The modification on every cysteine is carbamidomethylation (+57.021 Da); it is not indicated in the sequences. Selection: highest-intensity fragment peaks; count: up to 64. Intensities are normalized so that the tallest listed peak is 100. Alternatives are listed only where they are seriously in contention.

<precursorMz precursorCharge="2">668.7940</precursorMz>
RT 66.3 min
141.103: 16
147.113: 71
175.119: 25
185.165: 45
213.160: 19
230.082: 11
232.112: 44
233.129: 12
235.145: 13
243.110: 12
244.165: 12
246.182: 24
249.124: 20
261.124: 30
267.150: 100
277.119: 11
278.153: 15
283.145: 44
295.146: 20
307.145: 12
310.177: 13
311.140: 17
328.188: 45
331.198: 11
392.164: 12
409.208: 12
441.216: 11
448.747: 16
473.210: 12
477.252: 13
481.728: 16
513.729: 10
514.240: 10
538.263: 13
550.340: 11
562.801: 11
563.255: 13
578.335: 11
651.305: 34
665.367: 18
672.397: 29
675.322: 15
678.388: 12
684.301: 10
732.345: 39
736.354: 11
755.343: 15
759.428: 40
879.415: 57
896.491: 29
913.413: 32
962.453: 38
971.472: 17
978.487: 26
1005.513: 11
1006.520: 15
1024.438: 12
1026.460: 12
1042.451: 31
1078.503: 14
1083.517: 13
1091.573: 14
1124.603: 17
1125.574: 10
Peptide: FFEGTADQMYK (confidence 90%)
Mods: none
Chemical formula: C61H85N13O19S
Precursor mass error: -5.3 ppm
Intensity explained: 23%
Backbone bonds with an ion: 7 of 10
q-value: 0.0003
Order not shown by the fragments: G4-T5, D7-Q8
Interpreted peaks: 147.113 y1+ | 267.150 a2+ | 295.146 b2+ | 310.177 y2+ | 441.216 y3+ | 684.301 y5+ | 755.343 y6+ | 913.413 y8+ | 1024.438 y9-H2O+ | 1042.451 y9+
Probably co-isolated: VIDLHSPSEIVK (2+, m/z 668.88): 213.160 b2+ | 246.182 y2+ | 328.188 b3+ | 578.335 b5+ | 665.367 b6+ | 672.397 y6+ | 759.428 y7+ | 896.491 y8+ | 978.487 b9+ | 1091.573 b10+ | 1124.603 y10+

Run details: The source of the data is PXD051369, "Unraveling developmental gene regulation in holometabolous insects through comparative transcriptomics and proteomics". Derived from Bombyx mori. Recorded for this sample: material: whole animal; time: pupa, day 3 post-pupation; stage: pupa. Digest: trypsin. Mass spectrometer Orbitrap Exploris 480, fragmentation HCD.